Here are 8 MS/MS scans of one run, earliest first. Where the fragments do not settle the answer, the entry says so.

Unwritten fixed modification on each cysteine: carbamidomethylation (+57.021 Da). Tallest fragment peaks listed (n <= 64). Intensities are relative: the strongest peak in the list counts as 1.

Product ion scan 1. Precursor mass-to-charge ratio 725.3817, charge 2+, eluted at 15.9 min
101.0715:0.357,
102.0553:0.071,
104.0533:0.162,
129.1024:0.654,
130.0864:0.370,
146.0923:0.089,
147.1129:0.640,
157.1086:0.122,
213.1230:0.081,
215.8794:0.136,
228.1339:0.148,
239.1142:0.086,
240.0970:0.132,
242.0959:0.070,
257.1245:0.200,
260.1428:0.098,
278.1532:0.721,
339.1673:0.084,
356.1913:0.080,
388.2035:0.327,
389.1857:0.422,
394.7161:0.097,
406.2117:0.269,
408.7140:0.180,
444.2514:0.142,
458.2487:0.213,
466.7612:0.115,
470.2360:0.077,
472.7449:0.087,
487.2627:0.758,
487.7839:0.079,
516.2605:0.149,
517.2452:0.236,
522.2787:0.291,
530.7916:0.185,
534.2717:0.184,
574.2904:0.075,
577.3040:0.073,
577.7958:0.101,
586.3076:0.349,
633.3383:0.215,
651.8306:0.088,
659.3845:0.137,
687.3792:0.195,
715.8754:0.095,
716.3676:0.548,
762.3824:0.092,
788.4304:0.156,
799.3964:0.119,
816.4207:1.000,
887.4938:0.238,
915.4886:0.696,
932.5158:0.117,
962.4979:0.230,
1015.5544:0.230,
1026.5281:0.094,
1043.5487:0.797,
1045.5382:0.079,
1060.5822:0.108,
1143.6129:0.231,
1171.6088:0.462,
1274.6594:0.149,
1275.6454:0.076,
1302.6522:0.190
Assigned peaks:
m/z 147.11: y1
m/z 278.15: y2
m/z 406.21: y3
m/z 534.27: y4
m/z 633.34: y5
m/z 762.38: y6
m/z 962.50: y8
m/z 487.26: b4
m/z 574.29: b5
m/z 687.38: b6
m/z 816.42: b7
m/z 408.71: b7++
m/z 915.49: b8
m/z 458.25: b8++
m/z 1043.55: b9
m/z 522.28: b9++
m/z 1171.61: b10
m/z 586.31: b10++
m/z 1302.65: b11
m/z 651.83: b11++
m/z 129.10: y1-H2O
m/z 130.09: y1-NH3
m/z 260.14: y2-H2O
m/z 388.20: y3-H2O
m/z 389.19: y3-NH3
m/z 516.26: y4-H2O
m/z 517.25: y4-NH3
m/z 472.74: y8-H2O++
m/z 470.24: b4-NH3
m/z 799.40: b7-NH3
m/z 1026.53: b9-NH3
m/z 577.30: b10-H2O++
m/z 577.80: b10-NH3++
m/z 659.38: a6
m/z 788.43: a7
m/z 887.49: a8
m/z 1015.55: a9
m/z 1143.61: a10
m/z 1274.66: a11
m/z 715.88: precursor-H2O++
m/z 716.37: precursor-NH3++
m/z 228.13: int(VQ)
m/z 257.12: int(QQ)
m/z 356.19: int(VQQ)
m/z 101.07: imm(Q)
m/z 102.06: imm(E)
m/z 104.05: imm(M)
Call: RKSDSIEVQQMK as its M+1 isotope, probability 99%
Share of listed intensity explained: 88% | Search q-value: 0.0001 | Order taken from the database: R1-D4

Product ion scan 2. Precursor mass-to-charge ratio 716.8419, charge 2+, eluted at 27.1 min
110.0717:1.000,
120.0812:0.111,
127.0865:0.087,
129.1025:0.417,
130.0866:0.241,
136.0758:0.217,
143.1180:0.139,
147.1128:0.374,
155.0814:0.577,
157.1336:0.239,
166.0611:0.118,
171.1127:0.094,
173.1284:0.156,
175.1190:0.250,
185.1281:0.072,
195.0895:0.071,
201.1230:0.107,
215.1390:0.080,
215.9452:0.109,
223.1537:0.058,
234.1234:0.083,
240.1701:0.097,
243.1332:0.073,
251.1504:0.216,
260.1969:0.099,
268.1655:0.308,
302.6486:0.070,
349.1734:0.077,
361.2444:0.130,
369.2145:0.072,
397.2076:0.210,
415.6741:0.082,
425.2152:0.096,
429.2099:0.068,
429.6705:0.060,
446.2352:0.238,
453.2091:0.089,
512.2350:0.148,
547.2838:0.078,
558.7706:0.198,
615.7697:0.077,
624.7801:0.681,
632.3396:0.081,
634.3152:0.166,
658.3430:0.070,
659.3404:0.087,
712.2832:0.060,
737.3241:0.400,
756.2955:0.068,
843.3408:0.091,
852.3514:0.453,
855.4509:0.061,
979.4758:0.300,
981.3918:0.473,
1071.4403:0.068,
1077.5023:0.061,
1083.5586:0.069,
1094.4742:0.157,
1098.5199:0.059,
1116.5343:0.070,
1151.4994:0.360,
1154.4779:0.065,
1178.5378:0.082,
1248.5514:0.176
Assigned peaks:
m/z 147.11: y1
m/z 260.20: y2
m/z 361.24: y3
m/z 979.48: y9
m/z 1116.53: y10
m/z 558.77: y10++
m/z 453.21: b4
m/z 712.28: b7
m/z 1071.44: b10
m/z 129.10: y1-H2O
m/z 130.09: y1-NH3
m/z 1098.52: y10-H2O
m/z 1154.48: b11-H2O
m/z 425.22: a4
m/z 110.07: imm(H)
Call: SDIHGSDMLDTLK as its M+1 isotope, probability 99%
Share of listed intensity explained: 29% | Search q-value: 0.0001 | Organism: Echinococcus multilocularis | Order taken from the database: S1-I3, G5-D7, M8-D10

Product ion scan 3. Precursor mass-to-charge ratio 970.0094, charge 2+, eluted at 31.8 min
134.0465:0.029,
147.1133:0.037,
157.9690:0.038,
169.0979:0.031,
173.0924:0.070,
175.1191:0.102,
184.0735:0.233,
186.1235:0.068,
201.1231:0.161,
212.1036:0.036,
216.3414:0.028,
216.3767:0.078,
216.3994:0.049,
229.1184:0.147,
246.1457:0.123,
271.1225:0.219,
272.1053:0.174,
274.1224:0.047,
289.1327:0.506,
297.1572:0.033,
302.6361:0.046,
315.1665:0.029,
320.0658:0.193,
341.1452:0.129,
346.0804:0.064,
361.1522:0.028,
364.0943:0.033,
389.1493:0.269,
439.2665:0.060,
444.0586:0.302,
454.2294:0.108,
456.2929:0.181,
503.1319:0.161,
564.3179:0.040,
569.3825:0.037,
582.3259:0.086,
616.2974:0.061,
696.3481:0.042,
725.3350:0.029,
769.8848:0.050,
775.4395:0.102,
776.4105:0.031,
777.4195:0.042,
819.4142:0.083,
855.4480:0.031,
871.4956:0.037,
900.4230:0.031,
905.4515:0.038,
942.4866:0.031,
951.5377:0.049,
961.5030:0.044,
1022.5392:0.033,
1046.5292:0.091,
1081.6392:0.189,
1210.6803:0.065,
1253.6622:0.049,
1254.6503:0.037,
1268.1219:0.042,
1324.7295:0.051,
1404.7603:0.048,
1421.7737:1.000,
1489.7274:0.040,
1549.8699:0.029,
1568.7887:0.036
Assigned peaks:
m/z 175.12: y1
m/z 456.29: y4
m/z 569.38: y5
m/z 871.50: y8
m/z 1081.64: y10
m/z 1210.68: y11
m/z 1324.73: y12
m/z 1421.77: y13
m/z 1549.87: y14
m/z 775.44: y14++
m/z 855.45: y15++
m/z 229.12: b2
m/z 389.15: b3
m/z 439.27: y4-NH3
m/z 1404.76: y13-NH3
m/z 201.12: a2
m/z 361.15: a3
m/z 169.10: int(PA)
m/z 212.10: int(PN)
m/z 274.12: int(LC)
m/z 289.13: int(CK)
m/z 341.15: int(PNE)
m/z 454.23: int(PNEI)
Call: DLCKPNEIPSNTLPALR as its M+1 isotope, probability 99%
Share of listed intensity explained: 53% | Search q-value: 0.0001 | Organism: Echinococcus multilocularis | Order taken from the database: D1-L2, I8-P9, S10-T12, P14-L16

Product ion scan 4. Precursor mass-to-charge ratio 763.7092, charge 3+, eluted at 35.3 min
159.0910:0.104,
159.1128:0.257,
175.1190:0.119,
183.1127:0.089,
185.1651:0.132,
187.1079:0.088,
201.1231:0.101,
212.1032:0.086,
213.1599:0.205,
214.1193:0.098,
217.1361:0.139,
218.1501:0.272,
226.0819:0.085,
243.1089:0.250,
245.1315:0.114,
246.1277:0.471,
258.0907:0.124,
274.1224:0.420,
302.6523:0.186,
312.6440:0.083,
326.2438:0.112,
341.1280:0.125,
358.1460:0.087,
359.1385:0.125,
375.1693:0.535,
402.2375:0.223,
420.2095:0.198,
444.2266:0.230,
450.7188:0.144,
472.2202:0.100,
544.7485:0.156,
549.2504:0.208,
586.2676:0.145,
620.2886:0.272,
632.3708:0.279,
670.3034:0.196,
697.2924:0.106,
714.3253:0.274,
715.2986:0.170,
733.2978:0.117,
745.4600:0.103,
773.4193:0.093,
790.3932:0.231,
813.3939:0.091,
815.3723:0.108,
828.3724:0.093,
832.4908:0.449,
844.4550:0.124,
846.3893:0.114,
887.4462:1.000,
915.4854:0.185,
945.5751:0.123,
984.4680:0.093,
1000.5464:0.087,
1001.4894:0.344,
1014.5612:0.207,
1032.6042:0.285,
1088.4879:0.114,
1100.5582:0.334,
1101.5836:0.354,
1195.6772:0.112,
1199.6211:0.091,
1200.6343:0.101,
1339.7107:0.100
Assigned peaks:
m/z 218.15: y2
m/z 420.21: y4
m/z 549.25: y5
m/z 620.29: y6
m/z 790.39: y8
m/z 887.45: y9
m/z 444.23: y9++
m/z 1001.49: y10
m/z 1100.56: y11
m/z 1199.62: y12
m/z 274.12: b2
m/z 375.17: b3
m/z 472.22: b4
m/z 733.30: b6
m/z 846.39: b7
m/z 1088.49: b9
m/z 201.12: y2-NH3
m/z 984.47: y10-NH3
m/z 828.37: b7-H2O
m/z 246.13: a2
m/z 212.10: int(NP)
m/z 214.12: int(VN)
m/z 243.11: int(NQ)
m/z 258.09: int(PC)
m/z 341.13: int(TPC-H2O)
m/z 359.14: int(TPC)
m/z 586.27: int(PCTLN)
m/z 714.33: int(PCTLNQ)
m/z 1200.63: y12 isotope
Call: CLTPCTLNQVVNPGLAESDAK as its M+2 isotope, probability 99%
Share of listed intensity explained: 55% | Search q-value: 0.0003 | Organism: Echinococcus multilocularis | Order taken from the database: C1-L2, C5-T6, N8-Q9, G14-L15, S18-D19, A20-K21

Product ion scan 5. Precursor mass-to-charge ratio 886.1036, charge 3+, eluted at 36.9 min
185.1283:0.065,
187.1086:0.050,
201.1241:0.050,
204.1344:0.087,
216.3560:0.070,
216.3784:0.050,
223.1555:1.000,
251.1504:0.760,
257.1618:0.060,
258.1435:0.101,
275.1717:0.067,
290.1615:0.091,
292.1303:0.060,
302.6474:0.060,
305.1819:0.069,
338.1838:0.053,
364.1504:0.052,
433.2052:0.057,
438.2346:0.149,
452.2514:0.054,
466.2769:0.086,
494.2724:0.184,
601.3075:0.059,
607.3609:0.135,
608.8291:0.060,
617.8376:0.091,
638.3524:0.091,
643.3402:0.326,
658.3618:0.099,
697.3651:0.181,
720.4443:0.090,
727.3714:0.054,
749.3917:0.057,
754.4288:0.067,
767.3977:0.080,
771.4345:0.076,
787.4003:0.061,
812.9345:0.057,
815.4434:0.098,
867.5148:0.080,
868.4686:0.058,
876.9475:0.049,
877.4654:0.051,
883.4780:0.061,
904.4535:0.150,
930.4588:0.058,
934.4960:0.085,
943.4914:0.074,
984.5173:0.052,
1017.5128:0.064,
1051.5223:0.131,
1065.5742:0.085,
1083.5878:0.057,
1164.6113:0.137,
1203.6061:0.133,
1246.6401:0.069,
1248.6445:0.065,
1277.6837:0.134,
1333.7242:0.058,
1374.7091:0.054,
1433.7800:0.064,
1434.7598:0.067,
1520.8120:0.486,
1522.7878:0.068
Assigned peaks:
m/z 204.13: y2
m/z 433.21: y4
m/z 643.34: y6
m/z 771.43: y7
m/z 934.50: y8
m/z 1248.64: y11
m/z 1434.76: y13
m/z 187.11: y2-NH3
Call: LLGHMM(ox)DCFVSVSNLYKPINDGK as its M+2 isotope, probability 45%; or LLGHM(ox)MDCFVSVSNLYKPINDGK as its M+2 isotope, probability 45%
Too few site-determining ions to place the modification firmly.
Organism: Echinococcus multilocularis

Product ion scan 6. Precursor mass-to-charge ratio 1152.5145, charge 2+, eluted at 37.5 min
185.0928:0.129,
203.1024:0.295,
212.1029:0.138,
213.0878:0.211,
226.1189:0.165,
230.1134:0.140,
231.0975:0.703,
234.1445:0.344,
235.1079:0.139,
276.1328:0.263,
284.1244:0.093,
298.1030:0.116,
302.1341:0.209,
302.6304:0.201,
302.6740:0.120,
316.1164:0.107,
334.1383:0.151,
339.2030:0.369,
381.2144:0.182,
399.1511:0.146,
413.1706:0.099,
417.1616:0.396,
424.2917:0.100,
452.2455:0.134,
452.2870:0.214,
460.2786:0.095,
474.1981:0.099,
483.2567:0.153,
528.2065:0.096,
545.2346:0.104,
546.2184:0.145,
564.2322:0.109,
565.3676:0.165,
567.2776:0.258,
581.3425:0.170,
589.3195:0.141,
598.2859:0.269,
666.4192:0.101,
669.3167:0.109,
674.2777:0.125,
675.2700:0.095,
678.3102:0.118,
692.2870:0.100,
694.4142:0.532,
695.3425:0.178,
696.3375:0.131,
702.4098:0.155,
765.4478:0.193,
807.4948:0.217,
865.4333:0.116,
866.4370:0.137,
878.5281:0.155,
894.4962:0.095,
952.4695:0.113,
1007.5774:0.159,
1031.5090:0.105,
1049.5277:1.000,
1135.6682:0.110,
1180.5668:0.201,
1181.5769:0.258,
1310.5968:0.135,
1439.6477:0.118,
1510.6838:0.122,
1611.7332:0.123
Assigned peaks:
m/z 234.14: y2
m/z 381.21: y3
m/z 452.25: y4
m/z 567.28: y5
m/z 695.34: y6
m/z 865.43: y8
m/z 952.47: y9
m/z 1049.53: y10
m/z 1180.57: y11
m/z 231.10: b2
m/z 302.13: b3
m/z 417.16: b4
m/z 564.23: b5
m/z 692.29: b6
m/z 678.31: y6-NH3
m/z 1031.51: y10-H2O
m/z 213.09: b2-H2O
m/z 284.12: b3-H2O
m/z 399.15: b4-H2O
m/z 546.22: b5-H2O
m/z 674.28: b6-H2O
m/z 675.27: b6-NH3
m/z 203.10: a2
m/z 185.09: int(PS)
m/z 212.10: int(QT-H2O)
m/z 230.11: int(QT)
m/z 235.11: int(FS)
m/z 276.13: int(FQ)
m/z 298.10: int(EAD-H2O)
m/z 316.12: int(EAD)
m/z 334.14: int(ADF)
m/z 483.26: int(PSGLQ)
m/z 598.29: int(PSGLQD)
m/z 866.44: y8 isotope
m/z 1181.58: y11 isotope
Call: TEADFQTAEEMPSGLQDAFSK as its M+2 isotope, probability 99%
Share of listed intensity explained: 62% | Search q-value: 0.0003 | Organism: Echinococcus multilocularis | Order taken from the database: T1-E2, T7-E10, G14-L15, S20-K21

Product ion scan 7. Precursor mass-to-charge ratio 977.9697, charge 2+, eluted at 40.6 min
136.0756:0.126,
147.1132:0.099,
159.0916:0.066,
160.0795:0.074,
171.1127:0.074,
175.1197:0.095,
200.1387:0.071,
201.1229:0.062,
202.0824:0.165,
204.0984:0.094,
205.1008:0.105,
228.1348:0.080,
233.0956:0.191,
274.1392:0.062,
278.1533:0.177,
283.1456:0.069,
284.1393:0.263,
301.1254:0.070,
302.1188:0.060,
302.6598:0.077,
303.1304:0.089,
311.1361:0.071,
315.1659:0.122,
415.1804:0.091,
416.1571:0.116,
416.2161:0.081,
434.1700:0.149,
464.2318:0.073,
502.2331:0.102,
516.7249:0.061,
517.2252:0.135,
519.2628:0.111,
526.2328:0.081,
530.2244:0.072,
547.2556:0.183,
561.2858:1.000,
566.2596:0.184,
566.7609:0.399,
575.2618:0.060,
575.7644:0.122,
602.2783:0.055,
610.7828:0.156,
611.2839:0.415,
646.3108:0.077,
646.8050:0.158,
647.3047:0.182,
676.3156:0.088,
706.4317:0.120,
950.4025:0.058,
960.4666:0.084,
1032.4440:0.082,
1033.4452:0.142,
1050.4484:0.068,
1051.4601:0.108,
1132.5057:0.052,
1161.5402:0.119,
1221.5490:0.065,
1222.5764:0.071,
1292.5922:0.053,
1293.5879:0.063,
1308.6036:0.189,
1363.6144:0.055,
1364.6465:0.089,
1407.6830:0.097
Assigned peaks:
m/z 147.11: y1
m/z 278.15: y2
m/z 464.23: y3
m/z 561.29: y4
m/z 676.32: y5
m/z 960.47: y8
m/z 1161.54: y10
m/z 1308.60: y11
m/z 1407.68: y12
m/z 233.10: b2
m/z 434.17: b4
m/z 547.26: b5
m/z 302.12: b3-H2O
m/z 416.16: b4-H2O
m/z 530.22: b5-NH3
m/z 205.10: a2
m/z 519.26: a5
m/z 303.13: int(TSN)
m/z 315.17: int(SNI)
m/z 415.18: int(PWM)
m/z 416.22: int(TSNI)
m/z 159.09: imm(W)
Call: MTSNIVFSNGNLDPWMK as its M+1 isotope, probability 99%
Share of listed intensity explained: 42% | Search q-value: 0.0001 | Organism: Echinococcus multilocularis | Order taken from the database: M1-T2, S3-N4, S8-N9, G10-L12

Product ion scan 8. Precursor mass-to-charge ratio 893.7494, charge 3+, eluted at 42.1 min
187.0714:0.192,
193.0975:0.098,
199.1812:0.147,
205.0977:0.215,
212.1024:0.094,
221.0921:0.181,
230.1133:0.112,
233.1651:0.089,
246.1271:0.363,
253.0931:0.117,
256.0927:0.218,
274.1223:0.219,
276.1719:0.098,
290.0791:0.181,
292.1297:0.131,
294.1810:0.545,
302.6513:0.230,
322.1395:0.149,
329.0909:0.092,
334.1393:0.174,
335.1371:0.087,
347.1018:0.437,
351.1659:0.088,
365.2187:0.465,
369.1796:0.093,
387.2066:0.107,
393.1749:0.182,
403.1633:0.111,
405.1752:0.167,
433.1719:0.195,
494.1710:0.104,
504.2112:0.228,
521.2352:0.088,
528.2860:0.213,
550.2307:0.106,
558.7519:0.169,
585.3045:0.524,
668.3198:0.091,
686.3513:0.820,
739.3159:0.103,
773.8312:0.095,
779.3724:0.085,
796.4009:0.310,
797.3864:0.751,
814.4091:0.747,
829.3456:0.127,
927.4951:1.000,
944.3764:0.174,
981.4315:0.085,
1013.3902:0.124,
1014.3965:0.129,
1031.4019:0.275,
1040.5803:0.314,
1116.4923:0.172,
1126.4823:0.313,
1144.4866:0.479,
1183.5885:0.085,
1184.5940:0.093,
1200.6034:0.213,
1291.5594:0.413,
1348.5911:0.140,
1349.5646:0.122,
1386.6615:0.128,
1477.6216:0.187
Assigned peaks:
m/z 294.18: y2
m/z 365.22: y3
m/z 528.29: y4
m/z 585.30: y5
m/z 686.35: y6
m/z 814.41: y7
m/z 927.50: y8
m/z 1040.58: y9
m/z 1200.60: y10
m/z 1386.66: y12
m/z 221.09: b2
m/z 335.14: b3
m/z 829.35: b7
m/z 944.38: b8
m/z 1031.40: b9
m/z 1144.49: b10
m/z 1291.56: b11
m/z 1348.59: b12
m/z 1477.62: b13
m/z 739.32: b13++
m/z 276.17: y2-H2O
m/z 796.40: y7-H2O
m/z 797.39: y7-NH3
m/z 1183.59: y10-NH3
m/z 1013.39: b9-H2O
m/z 1126.48: b10-H2O
m/z 193.10: a2
m/z 1116.49: a10
m/z 187.07: int(GE)
m/z 205.10: int(FG)
m/z 212.10: int(QT-H2O)
m/z 230.11: int(QT)
m/z 246.13: int(CL-CO)
m/z 253.09: int(DH)
m/z 274.12: int(CL)
m/z 290.08: int(EC)
m/z 292.13: int(GYA)
m/z 322.14: int(TGY)
m/z 329.09: int(GEC-H2O)
m/z 334.14: int(FGE)
m/z 347.10: int(GEC)
m/z 387.21: int(CLI)
m/z 393.17: int(TGYA)
m/z 403.16: int(ECL)
m/z 494.17: int(FGEC)
m/z 1014.40: b9-H2O isotope
m/z 1184.59: y10-NH3 isotope
Call: YGNELDHDSLFGECLIQTGYAFK as its M+2 isotope, probability 99%
Share of listed intensity explained: 84% | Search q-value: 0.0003 | Organism: Echinococcus multilocularis | Order taken from the database: Y1-G2, E4-H7, F22-K23

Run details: Sample from Echinococcus multilocularis. Sample conditions: material: metacestode vesicle tissue; method: nanoLC C18, Q Exactive, data-dependent label-free. The protease here was trypsin. Fragmentation method: HCD.